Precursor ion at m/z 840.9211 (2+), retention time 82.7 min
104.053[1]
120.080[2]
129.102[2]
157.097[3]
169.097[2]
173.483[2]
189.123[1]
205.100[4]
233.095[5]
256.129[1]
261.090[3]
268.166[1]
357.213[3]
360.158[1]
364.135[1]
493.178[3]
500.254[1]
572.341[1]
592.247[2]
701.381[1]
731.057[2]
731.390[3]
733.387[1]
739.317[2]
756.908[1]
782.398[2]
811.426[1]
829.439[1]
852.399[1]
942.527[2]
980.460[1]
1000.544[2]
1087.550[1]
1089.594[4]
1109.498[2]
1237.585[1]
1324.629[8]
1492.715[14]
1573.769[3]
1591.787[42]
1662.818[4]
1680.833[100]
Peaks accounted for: 189.123 is y2; 357.213 is y4; 572.341 is y6; 701.381 is y7; 829.439 is y8; 942.527 is y9; 1089.594 is y10; 233.095 is b2; 364.135 is b3; 493.178 is b4; 592.247 is b5; 739.317 is b6; 852.399 is b7; 980.460 is b8; 1109.498 is b9; 1237.585 is b10; 1324.629 is b11; 1492.715 is b13; 1591.787 is b14; 811.426 is y8-H2O; 1573.769 is b14-H2O; 205.100 is a2; 1680.833 is precursor; 169.097 is internal-PA; 256.129 is internal-SPA; 261.090 is internal-ME; 268.166 is internal-PAV; 360.158 is internal-MEV; 104.053 is M immonium; 120.080 is F immonium
Ranked matches: {"TMMEVFLQEKSPAVA": "firm, 99%"}
Matched intensity: 90% | From protein: Ubiquitin-associated protein 2-like (UBAP2L, Q14157) | Position in protein: 429-443 | Precursor neutral mass: 1679.828 Da

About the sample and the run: Source organism: Homo sapiens. Recorded for this sample: run type: fraction series; strain: SK-N-MC expressing HLA-A*02:01; material: cells; health: Ewing sarcoma; treatment: untreated; extract: HLA class I peptides (bb7.2 immunoprecipitation); fraction: 10. Protease treatment was omitted before the peptides were measured. Instrument of acquisition: Orbitrap Fusion.